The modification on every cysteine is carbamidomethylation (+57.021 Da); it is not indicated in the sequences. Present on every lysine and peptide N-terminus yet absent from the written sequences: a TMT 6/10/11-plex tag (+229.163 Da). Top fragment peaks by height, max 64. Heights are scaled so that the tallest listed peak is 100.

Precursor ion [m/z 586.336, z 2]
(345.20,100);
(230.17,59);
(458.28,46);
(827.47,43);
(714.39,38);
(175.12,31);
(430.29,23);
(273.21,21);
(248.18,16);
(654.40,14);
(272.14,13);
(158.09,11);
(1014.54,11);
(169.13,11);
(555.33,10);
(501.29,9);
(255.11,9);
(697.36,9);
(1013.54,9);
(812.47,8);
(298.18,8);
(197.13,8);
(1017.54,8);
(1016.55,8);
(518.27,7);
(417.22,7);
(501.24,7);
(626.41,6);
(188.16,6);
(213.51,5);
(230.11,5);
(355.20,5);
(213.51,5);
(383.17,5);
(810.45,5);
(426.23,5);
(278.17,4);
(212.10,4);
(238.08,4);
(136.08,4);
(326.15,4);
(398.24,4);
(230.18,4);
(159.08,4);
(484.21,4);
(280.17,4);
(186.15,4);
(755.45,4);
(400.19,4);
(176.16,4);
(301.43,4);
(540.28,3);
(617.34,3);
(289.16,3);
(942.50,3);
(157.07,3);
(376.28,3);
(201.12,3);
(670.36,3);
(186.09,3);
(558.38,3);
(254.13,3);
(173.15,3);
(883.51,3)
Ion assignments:
175.12  y1 +R
289.16  y2 +N
417.22  y4 +GA
518.27  y5 +T
617.34  y6 +V
714.39  y7 +P
827.47  y8 +I
345.20  b1 +D
458.28  b2 +I
555.33  b3 +P
654.40  b4 +V
755.45  b5 +T
812.47  b6 +G
883.51  b7 +A
158.09  y1-NH3
272.14  y2-NH3
400.19  y4-NH3
501.24  y5-NH3
697.36  y7-NH3
810.45  y8-NH3
430.29  a2
626.41  a4
159.08  internal TG
169.13  internal PV-CO
186.09  internal AN
197.13  internal PV
201.12  internal VT
212.10  internal TGA-H2O
230.11  internal TGA
280.17  internal PVT-H2O
298.18  internal PVT
355.20  internal PVTG
426.23  internal PVTGA
540.28  internal PVTGAN
230.17  cleaved tag
Best candidate: DIPVTGANR
P(correct): 0.99
Other contenders: -
Modified residues: only the fixed ones; Calculated mass: 1170.6560 Da; Share of listed intensity explained: 75%; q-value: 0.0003; Measured neutral mass: 1170.657 Da

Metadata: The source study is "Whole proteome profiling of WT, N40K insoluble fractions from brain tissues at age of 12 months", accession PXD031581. Sampled organism(s): Mus musculus. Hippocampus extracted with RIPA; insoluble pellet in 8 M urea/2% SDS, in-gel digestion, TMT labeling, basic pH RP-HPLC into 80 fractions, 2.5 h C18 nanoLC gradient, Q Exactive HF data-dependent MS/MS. Sample conditions: run type: fraction series; material: hippocampus; time: 12 months of age; extract: RIPA-insoluble fraction (8 M urea, 2% SDS); tmt mix: wild type and N40K transgenic; fraction: 32. Digestion: trypsin. The instrument in this experiment was Q Exactive HF; ions were fragmented by HCD.